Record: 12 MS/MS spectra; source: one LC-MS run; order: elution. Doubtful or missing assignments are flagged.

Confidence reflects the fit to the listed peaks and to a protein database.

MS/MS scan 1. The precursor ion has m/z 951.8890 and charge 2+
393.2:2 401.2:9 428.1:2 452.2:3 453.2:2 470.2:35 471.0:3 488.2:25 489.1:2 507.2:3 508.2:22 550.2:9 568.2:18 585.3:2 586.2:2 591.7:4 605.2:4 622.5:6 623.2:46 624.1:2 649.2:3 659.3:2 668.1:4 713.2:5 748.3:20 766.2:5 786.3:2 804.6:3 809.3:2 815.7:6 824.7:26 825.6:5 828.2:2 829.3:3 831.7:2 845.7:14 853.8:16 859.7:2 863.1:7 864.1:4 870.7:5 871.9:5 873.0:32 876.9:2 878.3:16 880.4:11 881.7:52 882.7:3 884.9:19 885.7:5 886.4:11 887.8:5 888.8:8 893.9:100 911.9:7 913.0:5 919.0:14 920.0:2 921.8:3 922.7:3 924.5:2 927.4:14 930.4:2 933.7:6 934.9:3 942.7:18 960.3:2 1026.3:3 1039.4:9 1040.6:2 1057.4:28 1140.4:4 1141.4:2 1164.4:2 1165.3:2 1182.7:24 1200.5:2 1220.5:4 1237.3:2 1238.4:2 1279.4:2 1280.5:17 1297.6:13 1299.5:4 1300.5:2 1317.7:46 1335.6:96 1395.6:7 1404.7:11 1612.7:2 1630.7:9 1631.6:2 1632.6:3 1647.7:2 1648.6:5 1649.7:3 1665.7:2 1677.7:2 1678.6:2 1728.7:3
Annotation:
- 1335.6: b8
- 623.2: b3
- 470.2: y4-H3PO4
- 1057.4: b6
- 508.2: b2
- 748.3: y6-H3PO4
- 568.2: y4
- 942.7: precursor-H2O++
- 1280.5: y9
- 1297.6: y10-H3PO4
- 1630.7: b11-H3PO4
- 1039.4: b6-H2O
- 550.2: y4-H2O or y8-H2O++
- 401.2: y3
- 1395.6: y10
- 1220.5: b7
- 591.7: y9-H3PO4++
- 605.2: b3-H2O
- 649.2: y10-H3PO4++
- 1728.7: b11
- 829.3: y6-NH3
- 471.0: y4-H3PO4 isotope
- 786.3: b4
- 624.1: b3 isotope
- 924.5: b5-H2O
- 585.3: y5-H3PO4
- 828.2: y6-H2O
- 1631.6: b11-H3PO4 isotope
- 393.2: b1
Ranking: {"[+229.1629]-YDDYRDYDS[+79.9663]PER": "confident, 99%"}

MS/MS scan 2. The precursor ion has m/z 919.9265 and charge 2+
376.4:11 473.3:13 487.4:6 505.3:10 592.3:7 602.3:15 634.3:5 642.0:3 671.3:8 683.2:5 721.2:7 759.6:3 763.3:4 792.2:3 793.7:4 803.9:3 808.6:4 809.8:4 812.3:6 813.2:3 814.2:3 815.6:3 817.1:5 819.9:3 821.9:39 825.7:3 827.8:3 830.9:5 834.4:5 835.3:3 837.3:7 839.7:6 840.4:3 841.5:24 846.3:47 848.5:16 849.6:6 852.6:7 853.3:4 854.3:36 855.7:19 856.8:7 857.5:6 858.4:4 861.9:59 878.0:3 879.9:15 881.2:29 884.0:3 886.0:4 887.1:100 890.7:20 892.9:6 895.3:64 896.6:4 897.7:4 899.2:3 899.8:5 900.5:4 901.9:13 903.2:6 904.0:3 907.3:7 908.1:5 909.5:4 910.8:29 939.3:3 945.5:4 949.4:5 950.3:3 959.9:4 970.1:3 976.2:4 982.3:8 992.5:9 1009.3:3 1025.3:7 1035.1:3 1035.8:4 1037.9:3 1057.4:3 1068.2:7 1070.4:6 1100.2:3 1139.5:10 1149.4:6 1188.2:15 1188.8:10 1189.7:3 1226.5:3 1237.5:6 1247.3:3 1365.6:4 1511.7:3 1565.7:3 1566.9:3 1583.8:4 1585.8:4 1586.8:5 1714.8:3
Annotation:
- 910.8: precursor-H2O++
- 602.3: b3
- 376.4: y1
- 505.3: y2
- 1139.5: y8-H3PO4
- 671.3: b4-H2O
- 592.3: y3
- 1237.5: y8
- 1149.4: b8-H3PO4
- 834.4: b5-H2O
- 1365.6: b10-H3PO4
Ranking: {"[+229.1629]-EQDSYS[+79.9663]VESEK[+229.1629]": "possible, 50%", "[+229.1629]-EQDS[+79.9663]YSVESEK[+229.1629]": "possible, 40%"}

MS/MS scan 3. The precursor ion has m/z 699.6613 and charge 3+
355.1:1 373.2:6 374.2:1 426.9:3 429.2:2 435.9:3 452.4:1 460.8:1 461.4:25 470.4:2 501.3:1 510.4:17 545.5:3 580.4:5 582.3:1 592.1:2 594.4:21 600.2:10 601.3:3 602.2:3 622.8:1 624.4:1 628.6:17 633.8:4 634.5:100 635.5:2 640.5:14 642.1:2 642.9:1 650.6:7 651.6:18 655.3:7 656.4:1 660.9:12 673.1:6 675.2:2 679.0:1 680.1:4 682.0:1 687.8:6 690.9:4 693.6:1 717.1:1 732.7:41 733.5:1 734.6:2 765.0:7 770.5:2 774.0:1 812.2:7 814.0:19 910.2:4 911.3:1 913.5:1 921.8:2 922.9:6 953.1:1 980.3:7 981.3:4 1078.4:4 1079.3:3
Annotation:
- 461.4: b8-H3PO4++
- 594.4: b10++
- 814.0: b15-H3PO4++
- 651.6: b12-H3PO4++
- 510.4: b8++
- 600.2: y6-H3PO4
- 980.3: y10-H3PO4
- 812.2: y8-H3PO4
- 373.2: y3
- 910.2: y8
- 1078.4: y10
- 426.9: b7++
- 545.5: b10-H3PO4++
- 601.3: y6-H3PO4 isotope
- 1079.3: y10 isotope
- 374.2: y3 isotope
- 911.3: y8 isotope
Ranking: {"[+229.1629]-AGAPLGRS[+79.9663]PAPDSAS[+79.9663]PTR": "likely, 75%", "[+229.1629]-AGAPLGRS[+79.9663]PAPDS[+79.9663]ASPTR": "unlikely, 25%"}

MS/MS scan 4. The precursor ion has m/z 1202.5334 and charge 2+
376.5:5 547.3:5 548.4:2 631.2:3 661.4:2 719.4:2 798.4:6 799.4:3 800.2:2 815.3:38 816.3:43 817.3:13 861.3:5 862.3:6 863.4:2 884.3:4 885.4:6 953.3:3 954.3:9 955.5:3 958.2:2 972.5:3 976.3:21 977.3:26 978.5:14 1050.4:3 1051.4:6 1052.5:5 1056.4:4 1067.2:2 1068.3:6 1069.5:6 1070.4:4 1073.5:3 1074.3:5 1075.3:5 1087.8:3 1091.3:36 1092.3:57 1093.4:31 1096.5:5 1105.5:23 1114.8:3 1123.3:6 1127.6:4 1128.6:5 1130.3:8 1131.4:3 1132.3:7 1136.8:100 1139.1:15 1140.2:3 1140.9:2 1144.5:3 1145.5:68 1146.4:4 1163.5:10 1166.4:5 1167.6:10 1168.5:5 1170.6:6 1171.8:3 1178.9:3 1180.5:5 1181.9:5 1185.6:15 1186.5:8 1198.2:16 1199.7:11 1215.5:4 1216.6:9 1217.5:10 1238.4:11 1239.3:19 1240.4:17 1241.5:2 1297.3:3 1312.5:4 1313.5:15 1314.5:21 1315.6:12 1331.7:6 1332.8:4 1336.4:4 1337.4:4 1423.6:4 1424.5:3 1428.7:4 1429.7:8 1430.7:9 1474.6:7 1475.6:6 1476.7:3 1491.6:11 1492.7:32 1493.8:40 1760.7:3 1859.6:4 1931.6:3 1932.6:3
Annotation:
- 815.3: y6
- 1091.3: b8
- 976.3: b7
- 1313.5: y10
- 1238.4: b9
- 1491.6: b12-H3PO4
- 1051.4: y8-H2O
- 798.4: y6-NH3
- 861.3: b6
- 1166.4: y9
- 547.3: y3
- 1074.3: b8-NH3
- 1215.5: y10-H3PO4
- 884.3: y7-H3PO4
- 631.2: b4
- 1073.5: b8-H2O
- 799.4: y6-NH3 isotope
- 548.4: y3 isotope
- 958.2: b7-H2O
Ranking: {"[+229.1629]-EGNTTEDDFPSS[+79.9663]PGNGNK[+229.1629]": "probable, 85%"}

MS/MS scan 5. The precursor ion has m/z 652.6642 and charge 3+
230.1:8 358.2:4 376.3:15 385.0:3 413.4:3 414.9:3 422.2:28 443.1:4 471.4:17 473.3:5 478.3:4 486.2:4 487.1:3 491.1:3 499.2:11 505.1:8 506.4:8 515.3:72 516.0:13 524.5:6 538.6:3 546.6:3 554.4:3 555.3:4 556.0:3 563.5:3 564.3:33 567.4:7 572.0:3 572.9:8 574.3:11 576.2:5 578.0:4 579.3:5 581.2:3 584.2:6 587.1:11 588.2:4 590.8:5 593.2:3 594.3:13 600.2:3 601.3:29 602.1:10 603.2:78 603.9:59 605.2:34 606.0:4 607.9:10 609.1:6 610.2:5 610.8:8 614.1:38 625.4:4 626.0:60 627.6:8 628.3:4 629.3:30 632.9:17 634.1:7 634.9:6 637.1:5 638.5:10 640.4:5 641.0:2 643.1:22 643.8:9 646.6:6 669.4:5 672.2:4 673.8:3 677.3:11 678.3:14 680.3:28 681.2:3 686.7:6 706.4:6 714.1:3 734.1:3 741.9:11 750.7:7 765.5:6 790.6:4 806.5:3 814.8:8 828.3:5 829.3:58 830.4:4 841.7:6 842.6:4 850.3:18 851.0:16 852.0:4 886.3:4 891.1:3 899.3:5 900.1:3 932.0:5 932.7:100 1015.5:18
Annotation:
- 515.3: y7-H3PO4++
- 829.3: b5
- 564.3: y7++
- 629.3: y9-H3PO4++
- 601.3: b3
- 422.2: y5-H3PO4++
- 643.1: b9++
- 1015.5: b7
- 471.4: y5++
- 376.3: y1
- 678.3: y9++
- 574.3: y3-H3PO4
- 677.3: b10-H3PO4++
- 741.9: b11-H3PO4++
- 499.2: b7-H2O++
- 602.1: b3 isotope
- 505.1: y2
- 572.9: y8-H3PO4++
- 486.2: b2
- 830.4: b5 isotope
- 886.3: b6
- 672.2: y3
Ranking: {"[+229.1629]-QQDLDGELRS[+79.9663]EK[+229.1629]": "confident, 99%"}

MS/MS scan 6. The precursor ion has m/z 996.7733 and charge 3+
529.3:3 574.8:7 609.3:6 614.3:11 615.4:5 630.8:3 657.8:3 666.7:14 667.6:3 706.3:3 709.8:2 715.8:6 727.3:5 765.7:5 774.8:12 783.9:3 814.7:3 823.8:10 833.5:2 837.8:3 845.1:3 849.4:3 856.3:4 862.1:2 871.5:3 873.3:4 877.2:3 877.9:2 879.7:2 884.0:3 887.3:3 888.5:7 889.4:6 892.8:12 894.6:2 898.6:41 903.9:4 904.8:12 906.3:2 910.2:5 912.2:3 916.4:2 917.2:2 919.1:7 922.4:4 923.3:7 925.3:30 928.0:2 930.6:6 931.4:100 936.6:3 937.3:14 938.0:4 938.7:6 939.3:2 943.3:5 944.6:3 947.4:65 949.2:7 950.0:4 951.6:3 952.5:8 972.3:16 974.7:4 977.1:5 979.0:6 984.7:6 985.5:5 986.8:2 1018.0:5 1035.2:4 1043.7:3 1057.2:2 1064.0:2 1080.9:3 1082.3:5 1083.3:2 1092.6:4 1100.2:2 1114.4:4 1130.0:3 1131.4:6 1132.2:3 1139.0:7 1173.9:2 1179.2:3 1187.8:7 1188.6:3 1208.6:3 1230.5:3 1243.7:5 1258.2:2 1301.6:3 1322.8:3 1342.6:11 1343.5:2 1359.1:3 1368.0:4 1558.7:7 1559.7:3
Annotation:
- 666.7: b10-H3PO4++
- 774.8: b12-H3PO4++
- 614.3: y5
- 1342.6: y11
- 823.8: b12++
- 1139.0: b18-H3PO4++
- 1558.7: y13
- 727.3: y6
- 1018.0: b16-H3PO4++
- 1243.7: y10
- 615.4: y5 isotope
- 985.5: y8
- 1301.6: b21-H3PO4++
- 1559.7: y13 isotope
- 1343.5: y11 isotope
Ranking: {"[+229.1629]-SQTTTERDS[+79.9663]DTDVEEEELPVENR": "likely, 65%", "[+229.1629]-SQTTT[+79.9663]ERDSDTDVEEEELPVENR": "unlikely, 10%", "[+229.1629]-S[+79.9663]QTTTERDSDTDVEEEELPVENR": "unlikely, 10%", "[+229.1629]-SQTT[+79.9663]TERDSDTDVEEEELPVENR": "unlikely, 10%"}

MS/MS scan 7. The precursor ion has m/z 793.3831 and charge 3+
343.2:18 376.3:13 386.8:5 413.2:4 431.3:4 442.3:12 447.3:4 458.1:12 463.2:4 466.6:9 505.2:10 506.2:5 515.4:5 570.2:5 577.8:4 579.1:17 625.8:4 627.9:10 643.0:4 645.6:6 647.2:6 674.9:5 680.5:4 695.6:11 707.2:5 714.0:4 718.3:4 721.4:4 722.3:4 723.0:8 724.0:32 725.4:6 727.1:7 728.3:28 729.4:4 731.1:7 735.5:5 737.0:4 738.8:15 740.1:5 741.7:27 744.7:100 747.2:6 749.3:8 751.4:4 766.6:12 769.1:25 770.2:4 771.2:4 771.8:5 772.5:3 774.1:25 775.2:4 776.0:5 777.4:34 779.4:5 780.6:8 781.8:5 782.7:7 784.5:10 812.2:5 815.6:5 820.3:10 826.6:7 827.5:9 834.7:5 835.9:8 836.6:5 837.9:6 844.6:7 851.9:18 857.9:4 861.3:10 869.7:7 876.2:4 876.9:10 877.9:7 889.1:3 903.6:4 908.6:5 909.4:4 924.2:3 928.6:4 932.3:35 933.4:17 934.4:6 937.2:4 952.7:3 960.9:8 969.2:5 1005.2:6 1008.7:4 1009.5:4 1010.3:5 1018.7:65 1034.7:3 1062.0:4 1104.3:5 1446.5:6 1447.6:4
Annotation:
- 1018.7: b18++
- 932.3: b8
- 724.0: y13++
- 343.2: y3
- 442.3: y4
- 766.6: y7
- 861.3: b7
- 749.3: y7-NH3
- 1446.5: y13
- 570.2: y5
- 1447.6: y13 isotope
Ranking: {"[+229.1629]-EASTTAAAPGEETS[+79.9663]PVQVPAR": "probable, 95%"}

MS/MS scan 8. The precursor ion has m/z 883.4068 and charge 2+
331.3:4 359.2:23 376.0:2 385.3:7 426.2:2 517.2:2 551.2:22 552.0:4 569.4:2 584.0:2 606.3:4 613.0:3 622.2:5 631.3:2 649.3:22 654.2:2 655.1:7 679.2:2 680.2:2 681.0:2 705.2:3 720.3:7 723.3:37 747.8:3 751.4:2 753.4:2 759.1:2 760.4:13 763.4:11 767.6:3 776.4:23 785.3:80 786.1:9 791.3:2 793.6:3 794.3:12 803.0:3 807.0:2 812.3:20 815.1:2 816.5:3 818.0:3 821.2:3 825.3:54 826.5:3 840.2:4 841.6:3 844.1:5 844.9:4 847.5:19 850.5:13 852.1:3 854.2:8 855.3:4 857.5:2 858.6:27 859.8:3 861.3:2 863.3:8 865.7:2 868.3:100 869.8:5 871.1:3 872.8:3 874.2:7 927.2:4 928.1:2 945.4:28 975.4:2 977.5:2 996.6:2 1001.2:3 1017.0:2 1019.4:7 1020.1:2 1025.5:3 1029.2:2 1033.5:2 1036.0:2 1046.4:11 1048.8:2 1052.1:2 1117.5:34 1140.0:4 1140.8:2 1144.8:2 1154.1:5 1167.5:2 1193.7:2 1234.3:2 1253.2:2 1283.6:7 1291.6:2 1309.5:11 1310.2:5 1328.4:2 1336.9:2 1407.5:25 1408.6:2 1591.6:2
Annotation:
- 723.3: b5-H3PO4
- 1117.5: b9
- 945.4: y9
- 1407.5: y13
- 359.2: b1
- 649.3: y5
- 551.2: y5-H3PO4
- 847.5: y9-H3PO4
- 1309.5: y13-H3PO4
- 1046.4: b8
- 720.3: y6
- 1283.6: b11-H3PO4
- 385.3: y3
- 1019.4: b9-H3PO4
- 622.2: y6-H3PO4
- 331.3: a1
- 821.2: b5
- 654.2: b4
- 975.4: b7
- 1408.6: y13 isotope
Ranking: {"[+229.1629]-EPPTS[+79.9663]PGAAPS[+79.9663]PLR": "confident, 98%"}

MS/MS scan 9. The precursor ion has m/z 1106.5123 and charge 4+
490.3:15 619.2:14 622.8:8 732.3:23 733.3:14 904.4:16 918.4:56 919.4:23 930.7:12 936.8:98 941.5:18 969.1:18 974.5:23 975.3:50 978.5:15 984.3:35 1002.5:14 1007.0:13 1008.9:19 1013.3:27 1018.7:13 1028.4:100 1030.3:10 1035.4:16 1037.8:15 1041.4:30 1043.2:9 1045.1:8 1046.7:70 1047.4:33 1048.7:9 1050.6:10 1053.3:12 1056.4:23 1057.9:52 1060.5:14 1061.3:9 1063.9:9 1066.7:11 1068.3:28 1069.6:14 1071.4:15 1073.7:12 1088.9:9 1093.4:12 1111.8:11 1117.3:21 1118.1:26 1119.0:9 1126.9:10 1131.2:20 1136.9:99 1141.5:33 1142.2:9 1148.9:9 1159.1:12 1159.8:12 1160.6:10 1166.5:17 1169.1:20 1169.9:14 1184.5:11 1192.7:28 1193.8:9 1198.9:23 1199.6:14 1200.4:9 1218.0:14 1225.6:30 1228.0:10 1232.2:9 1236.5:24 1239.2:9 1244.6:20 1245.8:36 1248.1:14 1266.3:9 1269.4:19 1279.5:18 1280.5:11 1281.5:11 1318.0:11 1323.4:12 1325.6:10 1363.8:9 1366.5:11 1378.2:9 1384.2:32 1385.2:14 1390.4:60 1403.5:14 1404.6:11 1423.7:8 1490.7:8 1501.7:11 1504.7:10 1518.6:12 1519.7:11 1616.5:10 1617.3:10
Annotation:
- 936.8: y18+++
- 1046.7: y14++
- 918.4: y6
- 984.3: b6
- 1041.4: b7
- 1225.6: y17++
- 1013.3: y20+++ or a7
- 732.3: y4
- 919.4: y6 isotope
- 1244.6: y9
- 1166.5: b16++
- 490.3: y2
- 619.2: y3
- 733.3: y4 isotope
- 1403.5: b11-H3PO4
- 1518.6: b12-H3PO4
- 1404.6: b11-H3PO4 isotope
- 1519.7: b12-H3PO4 isotope
- 1616.5: b12
- 1504.7: y11
Ranking: {"[+229.1629]-EGEET[+79.9663]EGSEEDDK[+229.1629]ENDK[+229.1629]TEEMPNDSVLENK[+229.1629]": "possible, 50%", "[+229.1629]-EGEETEGS[+79.9663]EEDDK[+229.1629]ENDK[+229.1629]TEEMPNDSVLENK[+229.1629]": "possible, 40%"}

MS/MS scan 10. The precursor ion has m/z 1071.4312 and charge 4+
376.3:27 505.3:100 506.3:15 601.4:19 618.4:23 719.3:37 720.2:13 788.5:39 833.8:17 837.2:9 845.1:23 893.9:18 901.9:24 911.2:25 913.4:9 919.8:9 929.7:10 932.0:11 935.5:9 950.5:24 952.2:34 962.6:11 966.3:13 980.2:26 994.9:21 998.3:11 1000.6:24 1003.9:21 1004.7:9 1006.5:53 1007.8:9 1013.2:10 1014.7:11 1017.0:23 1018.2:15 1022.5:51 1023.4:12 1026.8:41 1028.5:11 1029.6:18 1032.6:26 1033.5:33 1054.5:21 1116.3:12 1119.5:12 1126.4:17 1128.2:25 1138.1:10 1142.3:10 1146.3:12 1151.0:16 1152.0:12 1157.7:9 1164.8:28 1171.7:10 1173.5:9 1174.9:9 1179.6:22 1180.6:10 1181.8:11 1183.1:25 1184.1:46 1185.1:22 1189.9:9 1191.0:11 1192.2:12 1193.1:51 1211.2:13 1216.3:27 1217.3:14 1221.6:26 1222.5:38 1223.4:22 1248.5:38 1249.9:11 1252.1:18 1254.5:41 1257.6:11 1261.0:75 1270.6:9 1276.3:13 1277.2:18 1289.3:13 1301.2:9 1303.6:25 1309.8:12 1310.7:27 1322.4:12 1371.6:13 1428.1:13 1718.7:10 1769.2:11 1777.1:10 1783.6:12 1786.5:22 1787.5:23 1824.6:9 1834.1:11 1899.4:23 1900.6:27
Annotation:
- 505.3: y2
- 719.3: y4
- 1164.8: y8
- 376.3: y1
- 980.2: b6
- 1128.2: y18++
- 1183.1: b18-H3PO4++
- 618.4: y3
- 1787.5: b12 isotope
- 1786.5: b12
- 1054.5: y17++
- 1003.9: y16++
- 601.4: y3-NH3
- 506.3: y2 isotope
- 720.2: y4 isotope
- 1276.3: b8
- 935.5: y6
Ranking: {"[+229.1629]-EDDDFET[+79.9663]DS[+79.9663]DDLIEM[+15.9949]TGEGVDEQQDNSETIEK[+229.1629]": "probable, 90%"}

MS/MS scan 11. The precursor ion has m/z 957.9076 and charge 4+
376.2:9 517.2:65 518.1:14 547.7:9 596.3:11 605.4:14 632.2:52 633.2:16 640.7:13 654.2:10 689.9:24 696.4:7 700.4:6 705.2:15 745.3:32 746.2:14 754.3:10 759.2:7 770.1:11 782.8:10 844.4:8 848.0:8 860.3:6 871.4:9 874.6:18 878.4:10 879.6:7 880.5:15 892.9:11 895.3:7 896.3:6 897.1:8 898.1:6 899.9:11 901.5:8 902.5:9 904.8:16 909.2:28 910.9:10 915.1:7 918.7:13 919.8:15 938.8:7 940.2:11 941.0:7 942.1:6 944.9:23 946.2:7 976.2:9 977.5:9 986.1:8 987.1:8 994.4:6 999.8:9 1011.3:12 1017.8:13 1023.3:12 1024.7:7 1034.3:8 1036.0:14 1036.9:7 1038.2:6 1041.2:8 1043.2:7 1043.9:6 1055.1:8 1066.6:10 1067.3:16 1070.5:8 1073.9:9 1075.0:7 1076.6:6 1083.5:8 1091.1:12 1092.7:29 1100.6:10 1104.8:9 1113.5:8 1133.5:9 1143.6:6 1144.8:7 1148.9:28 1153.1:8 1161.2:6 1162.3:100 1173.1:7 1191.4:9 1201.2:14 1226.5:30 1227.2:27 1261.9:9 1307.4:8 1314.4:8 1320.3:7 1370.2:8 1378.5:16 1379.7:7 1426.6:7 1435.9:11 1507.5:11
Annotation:
- 517.2: y5
- 632.2: y6
- 745.3: y7
- 1226.5: y22++
- 1092.7: b17++
- 1148.9: b18++
- 944.9: y17++
- 633.2: y6 isotope
- 1378.5: b10 or b22++
- 518.1: y5 isotope
- 746.2: y7 isotope
- 1036.0: b16++
- 1017.8: y18++
- 1507.5: b11
- 878.4: b6-H3PO4
- 976.2: b6
- 1083.5: b17-H2O++
- 987.1: b16-H3PO4++
- 1307.4: b9
Ranking: {"[+229.1629]-S[+79.9663]PSS[+79.9663]DLDTDAEGDDFELLDQSELSQLDPASSR": "unlikely, 30%", "[+229.1629]-S[+79.9663]PS[+79.9663]SDLDTDAEGDDFELLDQSELSQLDPASSR": "unlikely, 25%", "[+229.1629]-SPS[+79.9663]S[+79.9663]DLDTDAEGDDFELLDQSELSQLDPASSR": "unlikely, 15%", "[+229.1629]-S[+79.9663]PSSDLDT[+79.9663]DAEGDDFELLDQSELSQLDPASSR": "unlikely, 5%"}

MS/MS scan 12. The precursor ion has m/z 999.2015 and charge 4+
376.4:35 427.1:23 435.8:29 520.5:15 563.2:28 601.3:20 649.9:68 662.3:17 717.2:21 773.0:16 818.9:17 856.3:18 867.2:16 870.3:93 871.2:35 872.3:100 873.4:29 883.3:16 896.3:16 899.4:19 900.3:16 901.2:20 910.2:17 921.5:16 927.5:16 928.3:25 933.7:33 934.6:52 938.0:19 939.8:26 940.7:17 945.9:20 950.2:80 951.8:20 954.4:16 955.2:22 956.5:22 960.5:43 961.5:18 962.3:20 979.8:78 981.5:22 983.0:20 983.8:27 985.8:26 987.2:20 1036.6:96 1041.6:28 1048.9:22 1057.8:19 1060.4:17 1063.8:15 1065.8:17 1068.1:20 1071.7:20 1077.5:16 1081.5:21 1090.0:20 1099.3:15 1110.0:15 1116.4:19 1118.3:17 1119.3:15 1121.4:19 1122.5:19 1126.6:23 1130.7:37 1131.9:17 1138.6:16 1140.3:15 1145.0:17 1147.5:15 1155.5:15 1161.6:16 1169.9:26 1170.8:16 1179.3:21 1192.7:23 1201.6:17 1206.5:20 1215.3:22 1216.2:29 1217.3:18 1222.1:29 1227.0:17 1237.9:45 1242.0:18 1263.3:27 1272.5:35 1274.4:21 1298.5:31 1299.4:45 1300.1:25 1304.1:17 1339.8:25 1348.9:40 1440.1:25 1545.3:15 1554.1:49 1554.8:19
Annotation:
- 872.3: y8
- 950.2: y17++
- 649.9: y12++
- 934.6: b6
- 1348.9: b22++
- 1130.7: y10
- 1272.5: y23++
- 1298.5: y12
- 873.4: y8 isotope
- 563.2: y5
- 1169.9: b19++
- 1215.3: y21++
- 1131.9: y10 isotope
- 662.3: y6
- 1201.6: y11
Ranking: {"[+229.1629]-LISDFEDTDGEGGAY[+79.9663]TDNELDEPAEEPLVSSITR": "possible, 45%", "[+229.1629]-LISDFEDTDGEGGAYT[+79.9663]DNELDEPAEEPLVSSITR": "unlikely, 20%", "[+229.1629]-LISDFEDT[+79.9663]DGEGGAYTDNELDEPAEEPLVSSITR": "unlikely, 15%", "[+229.1629]-LIS[+79.9663]DFEDTDGEGGAYTDNELDEPAEEPLVSSITR": "unlikely, 10%"}

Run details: The material is from Homo sapiens. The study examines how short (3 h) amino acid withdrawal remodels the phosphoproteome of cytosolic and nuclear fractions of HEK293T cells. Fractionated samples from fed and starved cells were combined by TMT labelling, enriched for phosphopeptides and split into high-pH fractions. Conditions of this sample: strain: HEK293T; material: cells; extract: phosphopeptide enrichment (Fe-NTA); fraction: 2. Proteins were proteolysed with trypsin. Setup: Orbitrap Fusion Lumos, CID. Fragment masses are of low resolution, good to about 0.5 m/z.